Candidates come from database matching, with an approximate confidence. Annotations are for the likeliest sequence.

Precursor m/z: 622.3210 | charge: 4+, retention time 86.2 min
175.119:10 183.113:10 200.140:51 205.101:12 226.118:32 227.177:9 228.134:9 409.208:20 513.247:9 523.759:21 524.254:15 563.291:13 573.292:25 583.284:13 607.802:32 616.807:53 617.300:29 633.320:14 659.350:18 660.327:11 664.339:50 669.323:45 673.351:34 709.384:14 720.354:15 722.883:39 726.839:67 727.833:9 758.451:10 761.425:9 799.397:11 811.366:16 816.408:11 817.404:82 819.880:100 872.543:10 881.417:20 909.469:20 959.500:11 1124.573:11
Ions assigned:
m/z 633.320: y6
m/z 720.354: y7
m/z 817.404: y8
m/z 409.208: y8^2
m/z 523.759: b8^2
m/z 573.292: b9^2
m/z 616.807: b10^2
m/z 673.351: b11^2
m/z 722.883: b12^2
m/z 799.397: y8-H2O
m/z 513.247: y10-NH3^2
m/z 1124.573: y11-NH3
m/z 607.802: b10-H2O^2
m/z 664.339: b11-H2O^2
m/z 200.140: NI-CO internal
m/z 226.118: PQ internal
m/z 228.134: NI internal
Proposed peptides:
  KENFYNIHVSLVPQPSATGEQK: 0.90
Modified residues: none
Chemical formula: C111H172N30O35
Calculated monoisotopic mass: 2485.2601 Da
Precursor mass error: -2.1 ppm
Cleavages seen: 8 of 21
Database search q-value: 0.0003
Protein: CTP synthase 2 (Ctps2, P70303)
Protein positions: 172-193
Taxon: Mus musculus
Observed mass: 2485.255 Da
Residues the ladder does not order: K1-H8, P13-Q14, A17-K22

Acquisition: Origin (species): Mus musculus. For digestion, trypsin was used. Instrument and fragmentation method: Orbitrap Exploris 480, HCD.